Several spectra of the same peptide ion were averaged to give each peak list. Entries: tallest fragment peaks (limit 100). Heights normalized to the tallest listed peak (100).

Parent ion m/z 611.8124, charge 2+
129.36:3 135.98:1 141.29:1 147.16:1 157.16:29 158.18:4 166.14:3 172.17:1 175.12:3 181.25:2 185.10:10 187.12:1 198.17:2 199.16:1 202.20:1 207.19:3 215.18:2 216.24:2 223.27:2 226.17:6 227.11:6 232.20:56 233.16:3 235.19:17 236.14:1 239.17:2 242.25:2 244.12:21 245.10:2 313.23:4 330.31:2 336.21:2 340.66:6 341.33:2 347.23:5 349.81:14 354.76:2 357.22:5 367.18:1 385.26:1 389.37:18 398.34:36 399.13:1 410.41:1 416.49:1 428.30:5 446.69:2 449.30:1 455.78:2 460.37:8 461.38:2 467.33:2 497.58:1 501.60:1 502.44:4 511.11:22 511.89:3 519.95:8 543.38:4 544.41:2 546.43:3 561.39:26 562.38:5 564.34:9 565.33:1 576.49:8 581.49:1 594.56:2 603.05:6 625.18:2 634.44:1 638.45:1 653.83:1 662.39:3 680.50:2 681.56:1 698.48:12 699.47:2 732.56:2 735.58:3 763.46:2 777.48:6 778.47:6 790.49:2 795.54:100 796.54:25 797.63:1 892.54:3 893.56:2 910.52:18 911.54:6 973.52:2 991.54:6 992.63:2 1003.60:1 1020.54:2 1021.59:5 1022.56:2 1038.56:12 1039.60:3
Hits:
#1 ALQDPHTLDGR: very high, 99%
Modified residues: none
Monoisotopic mass: 1221.6102 Da
Intensity explained: 73%
Bond coverage: 10 of 10
Matched peaks:
157.16  a2 or y1-H2O
175.12  y1
185.10  b2
215.18  y2-NH3
232.20  y2
313.23  b3
347.23  y3
349.81  y6 2+
389.37  y7-H2O 2+
398.34  y7 2+
428.30  b4
455.78  y8 2+
460.37  y4
461.38  y4 isotope
511.11  y9-H2O 2+
519.95  y9 2+
543.38  y5-H2O
561.39  y5
562.38  y5 isotope
576.49  y10 2+
662.39  b6
680.50  y6-H2O
698.48  y6
699.47  y6 isotope
763.46  b7
777.48  y7-H2O
795.54  y7
796.54  y7 isotope
892.54  y8-H2O
910.52  y8
911.54  y8 isotope
991.54  b9
992.63  b9 isotope
1021.59  y9-NH3
1022.56  y9-NH3 isotope
1038.56  y9
1039.60  y9 isotope

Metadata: The analysed material came from Zea mays. Fragmentation: HCD. Fragment m/z values are accurate only to about 0.5.